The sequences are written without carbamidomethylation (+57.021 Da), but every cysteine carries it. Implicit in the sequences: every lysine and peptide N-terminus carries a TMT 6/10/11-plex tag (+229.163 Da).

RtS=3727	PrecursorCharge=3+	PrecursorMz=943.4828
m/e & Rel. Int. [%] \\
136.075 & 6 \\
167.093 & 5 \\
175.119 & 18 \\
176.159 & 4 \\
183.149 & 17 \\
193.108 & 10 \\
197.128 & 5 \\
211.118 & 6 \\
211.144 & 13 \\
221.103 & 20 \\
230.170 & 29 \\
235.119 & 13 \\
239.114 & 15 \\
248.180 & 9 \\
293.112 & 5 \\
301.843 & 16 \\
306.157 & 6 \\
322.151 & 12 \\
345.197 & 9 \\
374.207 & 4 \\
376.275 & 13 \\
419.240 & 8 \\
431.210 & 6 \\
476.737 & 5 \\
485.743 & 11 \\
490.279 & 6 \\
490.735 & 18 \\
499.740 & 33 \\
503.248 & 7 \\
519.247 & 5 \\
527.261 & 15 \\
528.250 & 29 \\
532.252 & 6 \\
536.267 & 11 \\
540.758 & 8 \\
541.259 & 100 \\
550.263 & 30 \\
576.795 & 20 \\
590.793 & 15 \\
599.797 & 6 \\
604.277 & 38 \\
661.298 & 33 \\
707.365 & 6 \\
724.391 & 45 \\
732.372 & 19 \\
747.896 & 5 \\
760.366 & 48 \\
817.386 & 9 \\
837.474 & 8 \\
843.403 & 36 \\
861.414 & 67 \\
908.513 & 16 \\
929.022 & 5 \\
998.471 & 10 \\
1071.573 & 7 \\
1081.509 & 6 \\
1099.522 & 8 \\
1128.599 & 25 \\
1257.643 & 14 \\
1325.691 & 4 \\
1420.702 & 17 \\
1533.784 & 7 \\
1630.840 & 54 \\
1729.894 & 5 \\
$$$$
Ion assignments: 541.259 is b9-H2O++ | 861.414 is b7 | 1630.840 is y14 | 760.366 is b6 | 724.391 is y6 | 604.277 is b4 | 843.403 is b7-H2O | 499.740 is b8++ | 661.298 is b5 | 550.263 is b9++ | 230.170 is tag ion | 1128.599 is y10 | 221.103 is internal-TH-H2O | 732.372 is a6 | 175.119 is y1 | 490.735 is b8-H2O++ | 1420.702 is y12 | 183.149 is internal-PI-CO | 908.513 is y8 | 590.793 is b10-H2O++ | 239.114 is internal-TH | 1257.643 is y11 | 211.144 is internal-PI | 235.119 is internal-PH | 998.471 is b8 | 345.197 is b1 | 1099.522 is b9 | 419.240 is y3 | 837.474 is y7 | 1533.784 is y13 | 503.248 is internal-PIYE | 1071.573 is y9 | 1081.509 is b9-H2O | 306.157 is y2 | 136.075 is immonium Y | 490.279 is y4 | 707.365 is y6-NH3 | 211.118 is internal-TH-CO | 599.797 is b10++ | 1729.894 is y15 | 197.128 is internal-VP | 293.112 is internal-YE | 374.207 is internal-PIY
Candidate peptides:
  DSGDGVTHTVPIYEGYALPHAIMR | 99%
Modifications: only the fixed ones
Calculated monoisotopic mass: 2827.4166 Da
Mass error: +3.5 ppm
Protein match: Actin (Q6U1K1)
Measured neutral mass: 2827.427 Da
Cleavage: one end was not made by the enzyme

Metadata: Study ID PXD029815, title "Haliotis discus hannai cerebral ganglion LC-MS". Taxon: Haliotis discus hannai. Conditions of this sample: run type: fraction series; material: cerebral ganglion; time of day: 00:00 (group D) and 12:00 (group L) mixed in TMT set. Proteins were proteolysed with trypsin. Instrument: LTQ FT; fragmentation: HCD.